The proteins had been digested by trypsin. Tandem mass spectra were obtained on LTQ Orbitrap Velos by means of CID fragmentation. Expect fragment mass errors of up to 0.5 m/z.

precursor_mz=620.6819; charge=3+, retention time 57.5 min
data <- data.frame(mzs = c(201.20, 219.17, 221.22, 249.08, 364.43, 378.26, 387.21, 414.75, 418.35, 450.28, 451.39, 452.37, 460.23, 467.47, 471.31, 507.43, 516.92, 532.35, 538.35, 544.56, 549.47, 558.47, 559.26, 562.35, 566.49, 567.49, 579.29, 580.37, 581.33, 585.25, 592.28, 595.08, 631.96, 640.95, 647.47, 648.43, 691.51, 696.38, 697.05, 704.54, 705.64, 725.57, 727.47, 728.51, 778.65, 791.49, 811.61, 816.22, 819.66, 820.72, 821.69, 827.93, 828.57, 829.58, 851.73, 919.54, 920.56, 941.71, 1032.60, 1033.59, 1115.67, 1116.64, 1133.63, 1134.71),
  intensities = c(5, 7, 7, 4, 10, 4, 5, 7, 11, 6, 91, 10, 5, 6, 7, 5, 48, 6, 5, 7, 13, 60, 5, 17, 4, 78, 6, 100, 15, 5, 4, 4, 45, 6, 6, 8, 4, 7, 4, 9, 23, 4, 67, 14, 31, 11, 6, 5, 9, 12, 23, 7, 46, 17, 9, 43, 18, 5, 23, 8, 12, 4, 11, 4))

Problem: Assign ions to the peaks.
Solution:
- 451.39: y1
- 580.37: y2
- 727.47: y3
- 364.43: y3^2
- 828.57: y4
- 414.75: y4^2
- 941.71: y5
- 471.31: y5^2
- 418.35: b1
- 532.35: b2
- 647.47: b3
- 704.54: b4
- 791.49: b5
- 919.54: b6
- 460.23: b6^2
- 1032.60: b7
- 516.92: b7^2
- 1133.63: b8
- 567.49: b8^2
- 640.95: b9^2
- 705.64: b10^2
- 562.35: y2-18
- 1115.67: b8-18
- 558.47: b8-18^2
- 631.96: b9-18^2
- 696.38: b10-18^2
- 452.37: y1 isotope
- 581.33: y2 isotope
- 728.51: y3 isotope
- 829.58: y4 isotope
- 920.56: b6 isotope
- 1033.59: b7 isotope
- 1134.71: b8 isotope

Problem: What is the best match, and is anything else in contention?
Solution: (+304.21)-LNDGSQITFEK(+304.21) - 0.99

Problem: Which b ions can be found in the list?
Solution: b1, b2, b3, b4, b5, b6, b7, b8, b9 and b10.